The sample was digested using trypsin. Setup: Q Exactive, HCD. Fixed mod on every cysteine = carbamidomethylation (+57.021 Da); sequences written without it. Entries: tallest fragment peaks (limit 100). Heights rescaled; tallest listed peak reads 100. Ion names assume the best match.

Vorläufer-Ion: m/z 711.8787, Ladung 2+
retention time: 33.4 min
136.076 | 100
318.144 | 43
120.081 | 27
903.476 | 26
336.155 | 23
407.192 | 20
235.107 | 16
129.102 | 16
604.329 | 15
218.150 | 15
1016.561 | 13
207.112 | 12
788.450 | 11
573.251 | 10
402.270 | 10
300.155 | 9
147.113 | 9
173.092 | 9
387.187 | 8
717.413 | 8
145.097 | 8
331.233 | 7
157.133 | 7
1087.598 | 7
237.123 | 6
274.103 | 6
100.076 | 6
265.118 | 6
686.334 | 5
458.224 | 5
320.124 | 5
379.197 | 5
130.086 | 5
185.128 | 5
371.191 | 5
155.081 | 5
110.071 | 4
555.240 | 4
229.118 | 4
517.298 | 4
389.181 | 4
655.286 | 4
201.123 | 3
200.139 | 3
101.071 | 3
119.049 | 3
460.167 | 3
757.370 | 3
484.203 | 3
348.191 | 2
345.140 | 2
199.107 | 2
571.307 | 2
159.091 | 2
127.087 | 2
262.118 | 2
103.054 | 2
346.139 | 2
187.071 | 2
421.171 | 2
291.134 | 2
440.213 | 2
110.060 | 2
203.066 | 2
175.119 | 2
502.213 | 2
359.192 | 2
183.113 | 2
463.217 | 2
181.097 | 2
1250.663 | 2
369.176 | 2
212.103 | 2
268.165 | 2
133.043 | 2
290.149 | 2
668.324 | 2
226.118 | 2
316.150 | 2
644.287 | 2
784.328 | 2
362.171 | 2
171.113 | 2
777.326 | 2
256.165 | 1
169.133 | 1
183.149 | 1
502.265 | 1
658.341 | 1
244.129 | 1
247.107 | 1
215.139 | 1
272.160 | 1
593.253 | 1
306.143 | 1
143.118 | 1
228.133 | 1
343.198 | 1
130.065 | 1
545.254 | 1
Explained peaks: y1-H2O = 129.102 | y1-NH3 = 130.086 | Imm-Y = 136.076 | a2 = 145.097 | y1 = 147.113 | b2-H2O = 155.081 | internal AI-CO = 157.133 | b2 = 173.092 | internal AI = 185.128 | internal DA = 187.071 | y2-H2O = 200.139 | y2-NH3 = 201.123 | internal SD = 203.066 | internal YA-CO = 207.112 | y2 = 218.150 | internal ID = 229.118 | internal YA = 235.107 | internal TY-CO = 237.123 | internal TY-H2O = 247.107 | internal ALA = 256.165 | internal TY = 265.118 | internal AIS = 272.160 | internal SDA = 274.103 | internal AID = 300.155 | internal ISD = 316.150 | b3-H2O = 318.144 | y3 = 331.233 | b3 = 336.155 | internal YAI = 348.191 | internal AIDA = 371.191 | a4 = 379.197 | internal DAIS = 387.187 | b4-H2O = 389.181 | y4 = 402.270 | b4 = 407.192 | internal YAID = 463.217 | b5-H2O = 502.265 | y5 = 517.298 | y6 = 604.329 | y7 = 717.413 | y8 = 788.450 | y9 = 903.476 | y10 = 1016.561 | y11 = 1087.598 | y12 = 1250.663
Rank 1: ATYAIDAISDALAK
Match confidence: confident, 99%
Modifications: none
Precursor mass error: +1.9 ppm
Explained intensity: 75%
Observed mass: 1421.743 Da
Cleavage: one end was not made by the enzyme
Order not shown by the fragments: A1-T2